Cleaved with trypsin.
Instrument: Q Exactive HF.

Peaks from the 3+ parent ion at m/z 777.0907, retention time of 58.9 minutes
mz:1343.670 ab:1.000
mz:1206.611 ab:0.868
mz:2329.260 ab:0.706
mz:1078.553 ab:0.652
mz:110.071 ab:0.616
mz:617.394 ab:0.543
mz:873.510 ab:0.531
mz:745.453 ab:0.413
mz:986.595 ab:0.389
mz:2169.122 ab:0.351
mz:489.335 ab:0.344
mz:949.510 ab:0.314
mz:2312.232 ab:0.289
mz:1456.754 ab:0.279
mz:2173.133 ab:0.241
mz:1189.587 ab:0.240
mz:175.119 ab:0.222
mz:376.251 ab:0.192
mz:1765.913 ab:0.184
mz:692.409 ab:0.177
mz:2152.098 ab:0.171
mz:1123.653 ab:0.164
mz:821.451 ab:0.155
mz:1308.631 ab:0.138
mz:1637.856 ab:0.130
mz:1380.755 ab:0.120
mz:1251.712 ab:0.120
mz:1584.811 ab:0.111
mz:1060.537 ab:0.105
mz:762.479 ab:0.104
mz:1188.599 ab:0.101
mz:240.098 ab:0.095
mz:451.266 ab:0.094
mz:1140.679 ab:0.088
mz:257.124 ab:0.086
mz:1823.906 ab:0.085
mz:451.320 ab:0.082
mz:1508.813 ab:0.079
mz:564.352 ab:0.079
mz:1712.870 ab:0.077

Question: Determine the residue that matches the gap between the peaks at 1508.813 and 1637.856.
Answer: The gap comes to 129.043. The residue that fits is glutamate (E), residue mass 129.043.

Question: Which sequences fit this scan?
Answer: (+304.21)-ALQQQLHQEQEQLYLR
How sure: very strong

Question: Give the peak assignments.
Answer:
y1: 175.119
y3: 451.266
y4: 564.352
y5: 692.409
y6: 821.451
y7: 949.510
y8: 1078.553
y9: 1206.611
y10: 1343.670
y11: 1456.754
y12: 1584.811
y13: 1712.870
b1: 376.251
b2: 489.335
b3: 617.394
b4: 745.453
b5: 873.510
b6: 986.595
b7: 1123.653
b8: 1251.712
b9: 1380.755
b10: 1508.813
b11: 1637.856
b12: 1765.913
y8-H2O: 1060.537
y9-H2O: 1188.599
y9-NH3: 1189.587
y14-NH3: 1823.906
precursor: 2329.260
int. QQ: 257.124
imm. H: 110.071

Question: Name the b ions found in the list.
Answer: b1, b2, b3, b4, b5, b6, b7, b8, b9, b10, b11 and b12.

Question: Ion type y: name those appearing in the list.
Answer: y1, y3, y4, y5, y6, y7, y8, y9, y10, y11, y12 and y13.

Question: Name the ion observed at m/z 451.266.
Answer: The peak at m/z 451.266 comes from y3, that is, the last 3 residues (YLR), charge 1+.

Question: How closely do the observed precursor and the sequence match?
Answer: A theoretical m/z of 777.0910 puts the error at -0.3 ppm.